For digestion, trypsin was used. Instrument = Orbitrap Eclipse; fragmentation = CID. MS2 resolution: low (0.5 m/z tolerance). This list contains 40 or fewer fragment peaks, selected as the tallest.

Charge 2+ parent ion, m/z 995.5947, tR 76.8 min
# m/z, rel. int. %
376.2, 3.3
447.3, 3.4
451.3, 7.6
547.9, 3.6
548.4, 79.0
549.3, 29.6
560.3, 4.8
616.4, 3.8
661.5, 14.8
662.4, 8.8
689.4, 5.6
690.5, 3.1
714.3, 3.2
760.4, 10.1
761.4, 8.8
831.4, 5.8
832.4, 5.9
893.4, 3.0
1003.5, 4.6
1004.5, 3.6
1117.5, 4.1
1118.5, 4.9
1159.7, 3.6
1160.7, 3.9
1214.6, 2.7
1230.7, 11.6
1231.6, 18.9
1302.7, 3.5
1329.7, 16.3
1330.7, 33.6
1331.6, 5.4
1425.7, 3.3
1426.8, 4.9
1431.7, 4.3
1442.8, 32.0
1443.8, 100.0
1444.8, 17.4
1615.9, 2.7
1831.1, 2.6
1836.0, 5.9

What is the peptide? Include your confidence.
1) (+304.21)-AAIEAAGDNIVIPK(+304.21) (confidence 99%)

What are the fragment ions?
376.2: b(1)
447.3: b(2)
451.3: y(1)
548.4: y(2)
549.3: y(2)+i
560.3: b(3)
661.5: y(3)
689.4: b(4)
690.5: b(4)+i
760.4: b(5) or y(4)
831.4: b(6)
1003.5: b(8)
1004.5: b(8)+i
1117.5: b(9)
1159.7: y(8)
1230.7: y(9)
1329.7: b(11)
1425.7: b(12)-NH3
1442.8: b(12)

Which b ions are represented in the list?
b1, b2, b3, b4, b6, b8, b9, b11 and b12.